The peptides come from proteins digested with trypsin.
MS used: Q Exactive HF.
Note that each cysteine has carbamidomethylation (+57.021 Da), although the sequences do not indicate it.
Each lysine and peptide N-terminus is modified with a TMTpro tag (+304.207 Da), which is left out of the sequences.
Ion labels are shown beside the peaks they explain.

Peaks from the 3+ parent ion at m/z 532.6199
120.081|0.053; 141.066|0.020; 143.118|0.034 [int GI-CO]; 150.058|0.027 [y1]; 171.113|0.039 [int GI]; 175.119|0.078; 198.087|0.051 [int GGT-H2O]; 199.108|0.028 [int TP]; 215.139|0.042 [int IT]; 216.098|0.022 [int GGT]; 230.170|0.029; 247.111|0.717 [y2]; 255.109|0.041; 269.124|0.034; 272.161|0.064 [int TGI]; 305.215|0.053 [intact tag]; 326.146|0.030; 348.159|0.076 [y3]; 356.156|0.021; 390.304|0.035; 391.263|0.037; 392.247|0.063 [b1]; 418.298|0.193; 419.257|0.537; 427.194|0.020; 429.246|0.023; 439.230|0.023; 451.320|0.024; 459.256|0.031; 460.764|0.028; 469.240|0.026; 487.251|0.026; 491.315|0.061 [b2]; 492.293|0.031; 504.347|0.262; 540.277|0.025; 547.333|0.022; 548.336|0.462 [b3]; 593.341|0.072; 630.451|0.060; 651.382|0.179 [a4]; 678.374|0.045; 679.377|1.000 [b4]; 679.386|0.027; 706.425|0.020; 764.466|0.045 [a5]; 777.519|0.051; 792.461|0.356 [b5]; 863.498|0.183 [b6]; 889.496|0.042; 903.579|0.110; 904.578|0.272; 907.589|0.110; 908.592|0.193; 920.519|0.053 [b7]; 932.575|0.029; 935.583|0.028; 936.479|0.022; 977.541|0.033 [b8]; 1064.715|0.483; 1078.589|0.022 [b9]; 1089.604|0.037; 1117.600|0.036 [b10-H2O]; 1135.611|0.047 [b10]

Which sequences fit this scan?
SVGMIAGGTGITPM (firm, 99%)

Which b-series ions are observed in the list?
b1, b2, b3, b4, b5, b6, b7, b8, b9 and b10.

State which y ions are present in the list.
y1, y2 and y3.

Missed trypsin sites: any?
Missed sites: 0.

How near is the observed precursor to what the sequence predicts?
Calculated m/z: 532.6201; error: -0.3 ppm.